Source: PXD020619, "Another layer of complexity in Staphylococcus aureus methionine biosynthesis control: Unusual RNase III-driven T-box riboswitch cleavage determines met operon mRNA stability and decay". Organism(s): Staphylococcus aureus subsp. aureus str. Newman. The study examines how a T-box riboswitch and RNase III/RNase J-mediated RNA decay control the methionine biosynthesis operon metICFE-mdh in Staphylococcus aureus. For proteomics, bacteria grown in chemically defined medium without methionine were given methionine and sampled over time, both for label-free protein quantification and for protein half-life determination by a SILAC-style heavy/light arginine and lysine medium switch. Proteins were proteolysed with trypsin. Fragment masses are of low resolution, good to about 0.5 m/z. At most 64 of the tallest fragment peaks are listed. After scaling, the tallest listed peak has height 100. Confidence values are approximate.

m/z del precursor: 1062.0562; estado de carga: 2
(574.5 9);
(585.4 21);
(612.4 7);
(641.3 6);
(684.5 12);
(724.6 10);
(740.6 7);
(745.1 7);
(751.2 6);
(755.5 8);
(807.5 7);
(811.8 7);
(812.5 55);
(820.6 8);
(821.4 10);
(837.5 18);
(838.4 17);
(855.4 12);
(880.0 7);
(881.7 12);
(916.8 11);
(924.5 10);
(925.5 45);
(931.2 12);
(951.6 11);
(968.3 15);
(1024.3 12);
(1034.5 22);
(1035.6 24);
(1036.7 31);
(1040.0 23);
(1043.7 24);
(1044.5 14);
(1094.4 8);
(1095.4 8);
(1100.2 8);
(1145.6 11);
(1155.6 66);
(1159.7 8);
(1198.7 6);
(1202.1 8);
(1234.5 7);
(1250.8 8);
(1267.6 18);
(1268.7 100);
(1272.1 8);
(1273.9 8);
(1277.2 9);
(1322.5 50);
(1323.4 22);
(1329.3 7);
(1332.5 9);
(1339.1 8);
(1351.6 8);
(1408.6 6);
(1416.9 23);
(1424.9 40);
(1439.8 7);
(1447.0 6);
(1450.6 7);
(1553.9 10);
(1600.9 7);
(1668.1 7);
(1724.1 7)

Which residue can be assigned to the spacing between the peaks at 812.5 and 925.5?
Measured gap 113.0 versus residue mass 113.1: a match to leucine or isoleucine (L/I).

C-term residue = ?
Lysine [K].

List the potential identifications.
ILDNNEGVLTELGAVNASTGK[Label:13C(6)15N(2)] (confidence 0.99)

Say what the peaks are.
585.4 [y6]; 684.5 [y7 +V]; 755.5 [y8 +A]; 812.5 [y9 +G]; 925.5 [y10 +L]; 1155.6 [y12 +TE]; 1268.7 [y13 +L]; 1424.9 [y15 +GV]; 1553.9 [y16 +E]; 855.4 [b8]; 1198.7 [b11 +LTE]; 1439.8 [b14 +LGA]; 1724.1 [b17 +VNA]; 1250.8 [y13-H2O]; 837.5 [b8-H2O]; 951.6 [b9-NH3]; 1351.6 [b13-NH3]